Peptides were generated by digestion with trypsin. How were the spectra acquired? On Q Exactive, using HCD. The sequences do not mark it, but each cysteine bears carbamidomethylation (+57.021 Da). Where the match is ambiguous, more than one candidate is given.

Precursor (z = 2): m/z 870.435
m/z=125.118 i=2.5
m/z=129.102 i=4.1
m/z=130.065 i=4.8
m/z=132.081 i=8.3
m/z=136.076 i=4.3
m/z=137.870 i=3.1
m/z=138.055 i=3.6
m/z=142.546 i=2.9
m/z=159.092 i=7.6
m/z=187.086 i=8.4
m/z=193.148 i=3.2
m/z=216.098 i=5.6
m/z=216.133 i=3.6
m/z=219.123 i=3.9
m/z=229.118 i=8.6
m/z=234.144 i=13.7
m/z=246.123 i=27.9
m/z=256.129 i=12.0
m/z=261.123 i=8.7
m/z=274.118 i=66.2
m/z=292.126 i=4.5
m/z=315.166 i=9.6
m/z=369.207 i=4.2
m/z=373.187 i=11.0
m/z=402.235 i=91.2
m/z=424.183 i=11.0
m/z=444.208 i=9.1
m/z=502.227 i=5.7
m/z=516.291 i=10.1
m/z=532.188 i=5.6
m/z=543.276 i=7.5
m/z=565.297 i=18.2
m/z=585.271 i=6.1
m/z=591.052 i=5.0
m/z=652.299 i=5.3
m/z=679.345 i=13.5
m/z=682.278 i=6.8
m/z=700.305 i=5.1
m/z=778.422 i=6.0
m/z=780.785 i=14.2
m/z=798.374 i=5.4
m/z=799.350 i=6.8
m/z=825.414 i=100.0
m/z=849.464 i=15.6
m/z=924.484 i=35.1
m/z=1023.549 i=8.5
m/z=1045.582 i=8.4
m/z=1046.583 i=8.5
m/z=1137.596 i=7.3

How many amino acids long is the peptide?
15 residues.

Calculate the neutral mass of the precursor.
(m/z − 1.00728) × 2 = 1738.855 Da.

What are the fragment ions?
129.102 (y1-H2O), 136.076 (imm Y), 159.092 (imm W), 216.098 (int(TN)), 216.133 (y2-H2O), 229.118 (int(VE)), 234.144 (y2), 246.123 (a2), 256.129 (int(PAS)), 261.123 (int(PY)), 274.118 (b2), 315.166 (int(TNV)), 373.187 (b3), 402.235 (y4), 444.208 (int(VETN)), 502.227 (b4), 565.297 (y5), 585.271 (b5-H2O), 798.374 (b7-H2O), 825.414 (y7), 924.484 (y8), 1023.549 (y9), 1137.596 (y10)

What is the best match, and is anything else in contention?
SWVETNVVPYYPASK
How sure: confident, 99%
Other candidates: none

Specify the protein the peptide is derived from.
glucan endo-1,3-beta-D-glucosidase (AN1_LOCUS24460, A0A654G7V6, Arabidopsis thaliana), residues 96 to 110 (not unique: other genes encoding it, 6).

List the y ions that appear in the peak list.
y2, y4, y5, y7, y8, y9 and y10.